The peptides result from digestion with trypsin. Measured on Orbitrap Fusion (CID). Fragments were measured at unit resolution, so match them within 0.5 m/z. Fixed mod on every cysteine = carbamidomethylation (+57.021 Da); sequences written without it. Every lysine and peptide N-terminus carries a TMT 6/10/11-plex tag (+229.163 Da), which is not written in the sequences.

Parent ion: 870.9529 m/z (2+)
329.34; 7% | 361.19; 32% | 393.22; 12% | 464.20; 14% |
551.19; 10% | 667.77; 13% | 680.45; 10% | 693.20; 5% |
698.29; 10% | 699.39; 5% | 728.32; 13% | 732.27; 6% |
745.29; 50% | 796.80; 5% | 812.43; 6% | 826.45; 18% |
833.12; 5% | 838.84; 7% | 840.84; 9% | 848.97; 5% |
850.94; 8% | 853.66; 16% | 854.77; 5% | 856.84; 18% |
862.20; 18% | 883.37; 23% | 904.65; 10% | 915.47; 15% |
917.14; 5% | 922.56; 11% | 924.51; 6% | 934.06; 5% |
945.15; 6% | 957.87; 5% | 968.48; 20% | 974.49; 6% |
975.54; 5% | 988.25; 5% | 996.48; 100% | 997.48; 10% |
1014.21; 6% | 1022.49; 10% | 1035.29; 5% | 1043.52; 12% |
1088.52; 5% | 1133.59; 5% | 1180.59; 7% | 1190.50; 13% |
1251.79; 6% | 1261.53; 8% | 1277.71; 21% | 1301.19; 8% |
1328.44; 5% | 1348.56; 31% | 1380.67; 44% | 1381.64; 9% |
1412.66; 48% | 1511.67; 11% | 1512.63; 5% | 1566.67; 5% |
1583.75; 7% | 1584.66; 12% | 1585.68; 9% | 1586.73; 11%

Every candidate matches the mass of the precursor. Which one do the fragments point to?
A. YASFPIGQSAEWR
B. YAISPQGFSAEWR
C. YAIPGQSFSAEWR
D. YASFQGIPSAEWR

Choice D (YASFQGIPSAEWR).

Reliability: 99%
Explained peaks: b7 (996.48), y6 (745.29), b11 (1380.67), y2 (361.19), y12 (1348.56), b6 (883.37), y11 (1277.71), a7 (968.48), p-H2O(2+) (862.20), b5 (826.45), y8 (915.47), b2 (464.20), y6-NH3 (728.32), y10 (1190.50), b1 (393.22), y9 (1043.52), b3 (551.19), b4-H2O (680.45), b4 (698.29), b7 isotope (997.48), b11 isotope (1381.64), b9 (1180.59), b10 (1251.79), b12 (1566.67), b4 isotope (699.39)